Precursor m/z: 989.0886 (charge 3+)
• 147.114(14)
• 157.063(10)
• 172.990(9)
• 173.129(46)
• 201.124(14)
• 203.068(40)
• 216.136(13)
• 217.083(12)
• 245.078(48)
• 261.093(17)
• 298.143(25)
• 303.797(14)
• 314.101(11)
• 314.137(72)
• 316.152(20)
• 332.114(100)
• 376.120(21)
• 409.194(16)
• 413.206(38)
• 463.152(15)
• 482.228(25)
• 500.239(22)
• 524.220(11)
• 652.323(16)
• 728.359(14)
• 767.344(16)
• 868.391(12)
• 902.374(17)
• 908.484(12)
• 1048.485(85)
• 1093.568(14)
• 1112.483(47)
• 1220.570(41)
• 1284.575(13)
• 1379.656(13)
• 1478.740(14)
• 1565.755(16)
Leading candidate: not identified

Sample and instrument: The sample derives from Borreliella burgdorferi.